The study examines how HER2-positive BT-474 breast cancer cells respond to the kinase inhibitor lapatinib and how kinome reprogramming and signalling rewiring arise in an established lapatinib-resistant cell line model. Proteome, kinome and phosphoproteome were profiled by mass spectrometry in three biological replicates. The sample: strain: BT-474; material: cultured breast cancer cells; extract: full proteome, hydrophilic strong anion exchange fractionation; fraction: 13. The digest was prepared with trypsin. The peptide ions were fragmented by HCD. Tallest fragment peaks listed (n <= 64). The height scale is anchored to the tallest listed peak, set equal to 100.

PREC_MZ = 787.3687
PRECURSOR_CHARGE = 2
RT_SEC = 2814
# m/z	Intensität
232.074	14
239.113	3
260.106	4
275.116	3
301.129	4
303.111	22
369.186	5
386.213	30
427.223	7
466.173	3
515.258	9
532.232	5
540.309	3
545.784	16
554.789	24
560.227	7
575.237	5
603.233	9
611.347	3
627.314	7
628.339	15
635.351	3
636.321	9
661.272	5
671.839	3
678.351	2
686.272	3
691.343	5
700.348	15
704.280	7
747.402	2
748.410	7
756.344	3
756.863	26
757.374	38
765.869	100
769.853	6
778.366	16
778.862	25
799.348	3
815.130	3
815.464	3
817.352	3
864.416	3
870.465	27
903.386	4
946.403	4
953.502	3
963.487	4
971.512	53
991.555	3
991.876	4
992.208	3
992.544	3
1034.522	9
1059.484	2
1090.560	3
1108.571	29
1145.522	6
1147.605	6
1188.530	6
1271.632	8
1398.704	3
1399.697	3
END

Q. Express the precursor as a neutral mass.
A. (m/z − 1.00728) × 2 = 1572.723 Da.

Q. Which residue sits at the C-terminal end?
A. R = arginine.

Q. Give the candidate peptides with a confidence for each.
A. [+43.0058]-MGAYHTIELEPNR (very likely, 90%)

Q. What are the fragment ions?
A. 386.213 (y3) | 515.258 (y4) | 628.339 (y5) | 757.374 (y6) | 870.465 (y7) | 971.512 (y8) | 1108.571 (y9) | 554.789 (y9 2+) | 1271.632 (y10) | 636.321 (y10 2+) | 671.839 (y11 2+) | 1399.697 (y12) | 700.348 (y12 2+) | 232.074 (b2) | 303.111 (b3) | 466.173 (b4) | 603.233 (b5) | 704.280 (b6) | 946.403 (b8) | 1059.484 (b9) | 1188.530 (b10) | 369.186 (y3-NH3) | 427.223 (y7-NH3 2+) | 953.502 (y8-H2O) | 1090.560 (y9-H2O) | 545.784 (y9-H2O 2+) | 627.314 (y10-H2O 2+) | 691.343 (y12-H2O 2+) | 686.272 (b6-H2O) | 799.348 (b7-H2O) | 275.116 (a3) | 575.237 (a5) | 778.366 (parent-H2O 2+) | 778.862 (parent-NH3 2+) | 239.113 (int HT) | 301.129 (int YH)

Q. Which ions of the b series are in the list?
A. b2, b3, b4, b5, b6, b8, b9 and b10.